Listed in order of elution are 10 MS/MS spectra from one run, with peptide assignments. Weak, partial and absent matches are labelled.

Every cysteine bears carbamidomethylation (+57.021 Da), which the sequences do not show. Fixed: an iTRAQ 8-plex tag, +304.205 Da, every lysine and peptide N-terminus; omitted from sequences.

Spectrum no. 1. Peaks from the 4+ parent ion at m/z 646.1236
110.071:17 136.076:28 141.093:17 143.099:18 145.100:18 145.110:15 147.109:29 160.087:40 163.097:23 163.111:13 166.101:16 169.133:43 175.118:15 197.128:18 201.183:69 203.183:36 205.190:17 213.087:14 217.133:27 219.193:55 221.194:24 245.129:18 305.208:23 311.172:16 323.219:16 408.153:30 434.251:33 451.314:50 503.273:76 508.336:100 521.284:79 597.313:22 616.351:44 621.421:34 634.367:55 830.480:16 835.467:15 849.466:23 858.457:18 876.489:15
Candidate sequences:
1. TDIPVNIYRPNQPFIGK at M+1 (85%)
2. other (15%)
Formula: C105[13C]14H190N30[15N]2O31 | Explained intensity: 52% | Protein: Ferredoxin--NADP reductase (petH, B0JT35) | Order taken from the database: T1-D2, P4-V5, N6-Q12, P13-F14
Ion assignments: imm Y = 136.076, int. PV-CO = 169.133, int. PV = 197.128, int. PF-CO = 217.133, int. PF = 245.129, int. PVN = 311.172, y1 = 451.314, b2-H2O = 503.273, y2 = 508.336, b2 = 521.284, b3-H2O = 616.351, y3 = 621.421, b3 = 634.367, b5 = 830.480, b12-H2O^2+ = 849.466, b12^2+ = 858.457

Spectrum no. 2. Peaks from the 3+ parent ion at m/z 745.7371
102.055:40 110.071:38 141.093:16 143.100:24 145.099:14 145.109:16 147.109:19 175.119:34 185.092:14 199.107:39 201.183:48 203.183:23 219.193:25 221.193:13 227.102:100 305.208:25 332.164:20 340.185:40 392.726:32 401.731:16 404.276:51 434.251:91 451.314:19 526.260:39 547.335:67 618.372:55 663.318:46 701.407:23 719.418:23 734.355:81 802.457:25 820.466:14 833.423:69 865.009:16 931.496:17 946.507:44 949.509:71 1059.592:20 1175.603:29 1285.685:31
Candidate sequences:
1. EIATTEPELLVAHSYTR at M+1 (99%)
Formula: C92[13C]7H160N25[15N]O32 | Explained intensity: 74% | Protein: heme oxygenase (biliverdin-producing) (ho1, B0JUC7) | Order taken from the database: P7-E8, S14-T16
Ion assignments: imm E = 102.055, imm H = 110.071, y1 = 175.119, int. EP-CO = 199.107, int. EP = 227.102, y5^2+ = 332.164, int. PEL = 340.185, b1 = 434.251, y4 = 526.260, b2 = 547.335, b3 = 618.372, y5 = 663.318, b4-H2O = 701.407, b4 = 719.418, y6 = 734.355, b5-H2O = 802.457, b5 = 820.466, y7 = 833.423, b6-H2O = 931.496, y8 = 946.507, b6 = 949.509, y9 = 1059.592, b8 = 1175.603, y11 = 1285.685

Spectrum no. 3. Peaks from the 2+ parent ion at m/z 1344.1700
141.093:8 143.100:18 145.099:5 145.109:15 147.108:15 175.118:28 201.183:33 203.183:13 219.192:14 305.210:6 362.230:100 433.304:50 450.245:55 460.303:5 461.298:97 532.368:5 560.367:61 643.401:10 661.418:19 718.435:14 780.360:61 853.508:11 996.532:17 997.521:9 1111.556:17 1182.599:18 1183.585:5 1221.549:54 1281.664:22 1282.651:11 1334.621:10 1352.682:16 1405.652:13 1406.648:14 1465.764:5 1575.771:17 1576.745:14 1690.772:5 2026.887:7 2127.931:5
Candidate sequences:
1. GVVTGYDN(+0.98)AVALPASADSQDFQR at M+1 (90%)
Formula: C109[13C]7H180N31[15N]O41 | Explained intensity: 79% | Protein: Photosystem II extrinsic protein O (psbO, B0JTE4) | Order taken from the database: Y6-D7, P13-D17, S18-D20, F21-Q22
Ion assignments: y1 = 175.118, whole tag = 305.210, b1 = 362.230, a2 = 433.304, y3 = 450.245, b2 = 461.298, a3 = 532.368, b3 = 560.367, b4-H2O = 643.401, b4 = 661.418, b5 = 718.435, y6 = 780.360, b7 = 996.532, b8 = 1111.556, b9 = 1182.599, y11 = 1221.549, b10 = 1281.664, y12 = 1334.621, b11 = 1352.682, y13 = 1405.652, y13 13C = 1406.648, b12 = 1465.764, y15 = 1575.771, y16 = 1690.772

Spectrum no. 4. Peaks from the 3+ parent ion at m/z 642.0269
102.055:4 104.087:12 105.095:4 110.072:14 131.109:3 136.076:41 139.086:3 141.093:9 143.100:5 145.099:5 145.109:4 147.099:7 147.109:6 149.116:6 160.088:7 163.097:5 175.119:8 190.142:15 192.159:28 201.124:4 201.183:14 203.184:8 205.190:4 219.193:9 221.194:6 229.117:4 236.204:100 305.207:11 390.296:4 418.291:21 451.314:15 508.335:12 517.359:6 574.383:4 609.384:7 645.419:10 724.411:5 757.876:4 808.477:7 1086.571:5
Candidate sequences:
1. IVGAYYDLDTGK at M+1 (99%)
Formula: C74[13C]14H139N19[15N]2O26 | Explained intensity: 31% | Protein: carbonic anhydrase (ecaB, B0JV01) | Order taken from the database: Y6-D7
Ion assignments: imm Y = 136.076, a1 = 390.296, b1 = 418.291, y1 = 451.314, y2 = 508.335, b2 = 517.359, b3 = 574.383, y3 = 609.384, b4 = 645.419, y4 = 724.411, b5 = 808.477, b7 = 1086.571

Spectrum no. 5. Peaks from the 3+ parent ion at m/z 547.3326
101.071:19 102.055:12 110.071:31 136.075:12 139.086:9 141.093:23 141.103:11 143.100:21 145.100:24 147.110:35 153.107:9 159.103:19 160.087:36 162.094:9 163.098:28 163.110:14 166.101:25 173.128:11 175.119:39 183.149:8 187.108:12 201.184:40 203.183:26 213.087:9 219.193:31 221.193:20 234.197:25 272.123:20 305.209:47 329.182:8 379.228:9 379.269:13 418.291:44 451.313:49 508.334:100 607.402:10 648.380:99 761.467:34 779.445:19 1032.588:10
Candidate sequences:
1. LTEIVGDVGK at M+1 (99%)
Formula: C59[13C]14H127N17[15N]2O22 | Explained intensity: 43% | Protein: Argininosuccinate lyase (argH, B0JXI2) | Order taken from the database: T2-E3, G6-D7
Ion assignments: imm E = 102.055, int. VGD = 272.123, whole tag = 305.209, b1 = 418.291, y1 = 451.313, y2 = 508.334, y3 = 607.402, b3 = 648.380, b4 = 761.467, y5 = 779.445, b7 = 1032.588

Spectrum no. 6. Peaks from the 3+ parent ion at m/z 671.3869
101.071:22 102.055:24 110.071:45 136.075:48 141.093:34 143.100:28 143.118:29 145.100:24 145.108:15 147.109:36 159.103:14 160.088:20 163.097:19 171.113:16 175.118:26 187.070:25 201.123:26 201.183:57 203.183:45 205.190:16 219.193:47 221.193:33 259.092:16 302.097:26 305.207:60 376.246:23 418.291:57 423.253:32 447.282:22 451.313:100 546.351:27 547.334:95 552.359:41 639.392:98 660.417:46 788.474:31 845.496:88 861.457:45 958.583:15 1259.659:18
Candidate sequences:
1. LEIQGIADDISTK at M+1 (99%)
Formula: C74[13C]14H151N21[15N]2O29 | Explained intensity: 48% | Protein: Cytochrome b6 (petB, B0JM94) | Order taken from the database: A7-D9
Ion assignments: imm Q = 101.071, imm E = 102.055, int. ADD = 302.097, whole tag = 305.207, b1 = 418.291, y1 = 451.313, b2 = 547.334, y2 = 552.359, y3 = 639.392, b3 = 660.417, b4 = 788.474, b5 = 845.496, b6 = 958.583, b9 = 1259.659

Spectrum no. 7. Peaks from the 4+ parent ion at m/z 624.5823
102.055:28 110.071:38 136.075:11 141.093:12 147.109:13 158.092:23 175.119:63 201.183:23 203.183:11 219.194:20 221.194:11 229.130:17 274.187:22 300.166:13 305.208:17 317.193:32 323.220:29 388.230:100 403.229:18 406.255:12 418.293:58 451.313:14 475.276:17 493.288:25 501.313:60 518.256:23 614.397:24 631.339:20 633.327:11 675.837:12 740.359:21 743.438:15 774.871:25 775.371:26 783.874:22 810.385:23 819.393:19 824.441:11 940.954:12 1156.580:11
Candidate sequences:
1. TSPYAFQGHGESALELLAAAR at M+2 (99%)
Formula: C104[13C]7H173N30[15N]O34 | Explained intensity: 67% | Protein: Carboxysome formation protein (ccmA, B0JPE1) | Order taken from the database: P3-A5, F6-G8, H9-G10
Ion assignments: imm E = 102.055, imm H = 110.071, imm Y = 136.075, y1-NH3 = 158.092, y1 = 175.119, y2-NH3 = 229.130, y3-NH3 = 300.166, y3 = 317.193, y4 = 388.230, b1 = 406.255, b2-H2O = 475.276, b2 = 493.288, y5 = 501.313, y6 = 614.397, b10^2+ = 675.837, b11^2+ = 740.359, y7 = 743.438, b12-H2O^2+ = 774.871, b12-NH3^2+ = 775.371, b12^2+ = 783.874, b13-H2O^2+ = 810.385, b13^2+ = 819.393, b5 = 824.441, b8 = 1156.580

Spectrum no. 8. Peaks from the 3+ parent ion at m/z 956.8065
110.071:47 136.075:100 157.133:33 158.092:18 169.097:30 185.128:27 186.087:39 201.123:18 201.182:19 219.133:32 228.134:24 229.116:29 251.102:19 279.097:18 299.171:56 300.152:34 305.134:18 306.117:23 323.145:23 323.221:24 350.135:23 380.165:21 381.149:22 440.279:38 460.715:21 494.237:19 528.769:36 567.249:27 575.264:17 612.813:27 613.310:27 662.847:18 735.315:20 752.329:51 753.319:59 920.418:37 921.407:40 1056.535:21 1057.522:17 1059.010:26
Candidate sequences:
1. ANHGLSGDPAVEAN(+0.98)SYIDYAINALS at M+1 (50%)
2. ANHGLSGDPAVEANSYIDYAIN(+0.98)ALS at M+1 (10%)
3. other (40%)
Ion assignments (top candidate): imm H = 110.071, imm Y = 136.075, y2-H2O = 201.123, y2 = 219.133, int. AIN = 299.171, int. AVE = 300.152, int. DYA = 350.135, b8^2+ = 528.769, b10^2+ = 612.813, b10^2+ 13C = 613.310, b8 = 1056.535, b18^2+ = 1059.010

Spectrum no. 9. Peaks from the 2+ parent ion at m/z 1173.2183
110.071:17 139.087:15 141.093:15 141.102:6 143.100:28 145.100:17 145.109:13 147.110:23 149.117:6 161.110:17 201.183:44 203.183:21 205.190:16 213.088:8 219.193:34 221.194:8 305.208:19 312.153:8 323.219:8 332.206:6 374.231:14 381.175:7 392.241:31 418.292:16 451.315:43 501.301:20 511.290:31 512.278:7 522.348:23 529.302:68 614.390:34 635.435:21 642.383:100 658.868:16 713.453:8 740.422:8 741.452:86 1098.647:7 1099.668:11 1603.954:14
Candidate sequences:
1. SHLVPFLPDVSLVLAK at M+2 (99%)
Formula: C97[13C]14H183N25[15N]2O27 | Explained intensity: 58% | Protein: Glycine dehydrogenase (decarboxylating) (gcvP, B0JQ00) | Order taken from the database: P5-L7, P8-V13
Ion assignments: imm H = 110.071, int. PD = 213.088, whole tag = 305.208, int. PDV = 312.153, b1 = 392.241, y1 = 451.315, a2 = 501.301, b2-H2O = 511.290, y2 = 522.348, b2 = 529.302, a3 = 614.390, y3 = 635.435, b3 = 642.383, a4 = 713.453, b4 = 741.452, b7 = 1098.647

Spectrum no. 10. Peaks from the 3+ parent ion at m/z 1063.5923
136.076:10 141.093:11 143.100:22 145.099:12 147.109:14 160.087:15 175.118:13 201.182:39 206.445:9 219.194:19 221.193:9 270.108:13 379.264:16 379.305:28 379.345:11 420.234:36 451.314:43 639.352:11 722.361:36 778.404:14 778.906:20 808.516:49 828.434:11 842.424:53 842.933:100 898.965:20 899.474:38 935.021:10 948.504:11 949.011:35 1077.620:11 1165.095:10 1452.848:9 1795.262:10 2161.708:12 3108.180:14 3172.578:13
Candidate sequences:
1. DYYRPGEGSLLQLVLTPGDPFIK at M+2 (90%)
Formula: C134[13C]14H232N34[15N]2O41 | Explained intensity: 52% | Protein: 9,9'-di-cis-zeta-carotene desaturase (crtQ, B0JY94) | Order taken from the database: Y2-L11, L15-T16, P17-D19, P20-I22
Ion assignments: imm Y = 136.076, int. PGD = 270.108, b1 = 420.234, y1 = 451.314, b11^2+ = 778.404, b11^2+ 13C = 778.906, y4 = 808.516, b12^2+ = 842.424, b12^2+ 13C = 842.933, b13^2+ = 898.965, b14^2+ = 948.504, b14^2+ 13C = 949.011, y7 = 1077.620

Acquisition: The sample was taken from Microcystis aeruginosa. The sample: strain: FACHB-905; material: cells; medium: BG-11 with varied phosphorus; time: 7 days; mixed conditions: phosphorus 5.4 mg/L (2 replicates), 0.054 mg/L (3 replicates), 0 mg/L (3 replicates); fraction: SCX fraction 10. Digested with trypsin. Instrument: Q Exactive HF (fragmentation by HCD).